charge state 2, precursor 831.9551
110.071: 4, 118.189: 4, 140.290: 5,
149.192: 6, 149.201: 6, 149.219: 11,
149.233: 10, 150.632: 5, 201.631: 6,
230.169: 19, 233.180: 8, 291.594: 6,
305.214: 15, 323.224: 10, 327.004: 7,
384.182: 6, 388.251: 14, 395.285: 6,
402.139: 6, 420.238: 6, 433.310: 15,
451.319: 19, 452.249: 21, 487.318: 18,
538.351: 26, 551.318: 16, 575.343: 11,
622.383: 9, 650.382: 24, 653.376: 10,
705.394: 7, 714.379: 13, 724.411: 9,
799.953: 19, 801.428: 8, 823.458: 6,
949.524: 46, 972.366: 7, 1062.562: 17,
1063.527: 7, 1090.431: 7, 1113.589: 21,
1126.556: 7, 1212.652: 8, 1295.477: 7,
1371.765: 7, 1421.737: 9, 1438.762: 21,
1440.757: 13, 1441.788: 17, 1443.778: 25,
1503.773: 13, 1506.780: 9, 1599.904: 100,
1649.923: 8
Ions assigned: 305.214 whole tag; 433.310 y1-H2O+; 451.319 y1+; 452.249 b1+; 487.318 b2-CH4SO+; 538.351 y2+; 551.318 b2+; 650.382 b3-CH4SO+; 653.376 y3+; 714.379 b3+; 724.411 y4+; 799.953 p-CH4SO++; 949.524 y6+
Peptide call: [+304.2071]-M[+15.9949]VYPQADSK[+304.2071] (high, 99%)
Chemical formula: C61[13C]14H121N13[15N]4O22S | Precursor mass error: +0.8 ppm | Intensity explained: 34% | From protein: Nuclear pore complex protein Nup133 (Nup133, Q8R0G9) | Location: 787-795 | Protein's organism: Mus musculus | Precursor neutral mass: 1661.896 Da

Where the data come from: Organism of origin: Mus musculus. Recorded for this sample: strain: C57BL/6J; genotype: wild type; mixed in run: ages 6, 15, 24 and 30 months. The digest was prepared with trypsin. The data come from Orbitrap Fusion Lumos.